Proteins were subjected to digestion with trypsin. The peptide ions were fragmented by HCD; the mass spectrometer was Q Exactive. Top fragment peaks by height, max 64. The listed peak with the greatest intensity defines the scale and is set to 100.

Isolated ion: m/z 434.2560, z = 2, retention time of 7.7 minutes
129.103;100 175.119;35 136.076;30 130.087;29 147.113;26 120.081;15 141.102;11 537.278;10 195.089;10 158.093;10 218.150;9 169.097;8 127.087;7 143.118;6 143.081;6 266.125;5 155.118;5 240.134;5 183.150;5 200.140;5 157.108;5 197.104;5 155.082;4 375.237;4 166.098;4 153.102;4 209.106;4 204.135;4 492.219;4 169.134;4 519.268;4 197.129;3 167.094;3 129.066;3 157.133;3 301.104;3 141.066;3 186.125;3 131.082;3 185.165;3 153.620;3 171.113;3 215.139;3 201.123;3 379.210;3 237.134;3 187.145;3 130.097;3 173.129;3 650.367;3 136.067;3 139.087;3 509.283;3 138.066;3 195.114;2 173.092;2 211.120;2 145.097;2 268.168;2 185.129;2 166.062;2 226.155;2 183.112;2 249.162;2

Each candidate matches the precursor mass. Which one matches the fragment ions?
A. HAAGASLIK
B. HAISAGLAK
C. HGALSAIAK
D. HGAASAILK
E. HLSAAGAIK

C
Count of matched b and y ions: 2 for A, 5 for B, 7 for C, 3 for D and 2 for E.

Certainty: 99%
Marked peaks: 129.103 = y1-H2O; 130.087 = y1-NH3; 147.113 = y1; 167.094 = a2; 195.089 = b2; 200.140 = y2-H2O; 201.123 = y2-NH3; 218.150 = y2; 266.125 = b3; 379.210 = b4; 509.283 = a6; 519.268 = b6-H2O; 537.278 = b6; 650.367 = b7